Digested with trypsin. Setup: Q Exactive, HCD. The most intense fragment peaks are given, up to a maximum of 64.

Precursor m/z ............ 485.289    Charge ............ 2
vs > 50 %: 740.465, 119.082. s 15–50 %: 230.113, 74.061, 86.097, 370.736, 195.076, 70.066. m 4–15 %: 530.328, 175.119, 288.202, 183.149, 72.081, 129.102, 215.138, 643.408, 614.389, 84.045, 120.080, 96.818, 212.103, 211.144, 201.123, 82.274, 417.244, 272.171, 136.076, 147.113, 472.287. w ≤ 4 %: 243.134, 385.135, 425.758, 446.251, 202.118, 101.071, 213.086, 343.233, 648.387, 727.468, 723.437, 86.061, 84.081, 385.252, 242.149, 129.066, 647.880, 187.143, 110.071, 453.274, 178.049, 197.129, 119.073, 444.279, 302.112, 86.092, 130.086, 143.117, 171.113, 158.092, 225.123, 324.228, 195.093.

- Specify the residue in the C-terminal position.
  Arginine [R].

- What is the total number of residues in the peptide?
  8 residues in total.

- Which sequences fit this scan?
  - TQPLLELR [0.99]

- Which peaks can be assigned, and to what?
  70.07	P immonium
74.06	a1
84.05	E-H2O immonium
86.10	L/I immonium
101.07	Q immonium
158.09	y1-NH3
175.12	y1
183.15	internal PL-CO
202.12	a2
211.14	internal PL
212.10	b2-H2O
213.09	b2-NH3
215.14	internal LE-CO
225.12	internal LE-H2O
230.11	b2
243.13	internal LE
288.20	y2
324.23	internal PLL
370.74	y6^2
417.24	y3
425.76	y7-H2O^2
530.33	y4
643.41	y5
723.44	y6-NH3
740.47	y6